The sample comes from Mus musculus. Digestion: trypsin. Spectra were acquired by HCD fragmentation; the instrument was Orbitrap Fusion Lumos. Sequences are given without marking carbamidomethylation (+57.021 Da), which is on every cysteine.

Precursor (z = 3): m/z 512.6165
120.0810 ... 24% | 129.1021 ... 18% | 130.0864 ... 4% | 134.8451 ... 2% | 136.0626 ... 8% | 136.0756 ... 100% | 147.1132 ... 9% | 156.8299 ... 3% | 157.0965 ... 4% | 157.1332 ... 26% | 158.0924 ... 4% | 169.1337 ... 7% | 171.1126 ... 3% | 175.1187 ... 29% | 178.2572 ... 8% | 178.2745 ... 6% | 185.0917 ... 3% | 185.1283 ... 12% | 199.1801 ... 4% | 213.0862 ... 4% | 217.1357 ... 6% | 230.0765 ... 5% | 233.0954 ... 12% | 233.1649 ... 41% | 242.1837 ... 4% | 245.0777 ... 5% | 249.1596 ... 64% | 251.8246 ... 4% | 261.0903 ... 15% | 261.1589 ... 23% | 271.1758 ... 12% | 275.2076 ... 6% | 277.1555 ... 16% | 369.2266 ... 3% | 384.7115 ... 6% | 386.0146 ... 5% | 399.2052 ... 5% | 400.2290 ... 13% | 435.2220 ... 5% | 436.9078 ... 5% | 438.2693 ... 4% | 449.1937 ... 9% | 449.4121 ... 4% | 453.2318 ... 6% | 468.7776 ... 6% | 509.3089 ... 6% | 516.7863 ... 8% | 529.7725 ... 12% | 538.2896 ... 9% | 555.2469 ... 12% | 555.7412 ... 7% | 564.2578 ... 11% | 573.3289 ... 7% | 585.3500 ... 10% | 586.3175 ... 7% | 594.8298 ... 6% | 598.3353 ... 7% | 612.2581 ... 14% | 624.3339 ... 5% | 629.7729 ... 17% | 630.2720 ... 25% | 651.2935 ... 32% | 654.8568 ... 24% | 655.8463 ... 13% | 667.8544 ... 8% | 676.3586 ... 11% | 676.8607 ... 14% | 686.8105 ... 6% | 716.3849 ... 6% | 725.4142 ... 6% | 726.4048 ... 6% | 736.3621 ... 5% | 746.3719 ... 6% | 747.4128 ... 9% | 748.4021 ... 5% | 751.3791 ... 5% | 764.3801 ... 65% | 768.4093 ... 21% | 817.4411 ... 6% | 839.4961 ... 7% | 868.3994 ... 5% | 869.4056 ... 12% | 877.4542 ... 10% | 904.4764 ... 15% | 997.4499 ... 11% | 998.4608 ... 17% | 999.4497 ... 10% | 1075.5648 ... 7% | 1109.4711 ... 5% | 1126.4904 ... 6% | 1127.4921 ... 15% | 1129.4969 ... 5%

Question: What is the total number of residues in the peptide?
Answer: Its length is 13 residues.

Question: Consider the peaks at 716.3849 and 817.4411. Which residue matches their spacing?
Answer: Gap: 101.0562 | Match: threonine (T) | Residue mass: 101.0477

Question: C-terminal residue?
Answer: Arginine [R].

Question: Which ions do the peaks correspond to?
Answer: 175.1187 y1 +R, 400.2290 y3 +PQ, 585.3500 y5 +GK, 716.3849 y6 +M, 817.4411 y7 +T, 904.4764 y8 +S, 1075.5648 y9 +K(+43.01), 538.2896 y9^2, 594.8298 y10^2 +I, 676.3586 y11^2 +Y, 185.1283 b2 +AL, 158.0924 y1-NH3, 529.7725 y9-NH3^2, 586.3175 y10-NH3^2, 667.8544 y11-NH3^2, 157.1332 a2, 136.0756 imm Y, 676.8607 y11^2 isotope

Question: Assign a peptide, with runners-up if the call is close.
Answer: ALYIK(+43.01)STMGKPQR
Match probability: 0.90
Competing matches: none found

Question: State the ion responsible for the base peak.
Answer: Ion: imm Y. m/z: 136.0756. Corresponds to the immonium ion of tyrosine.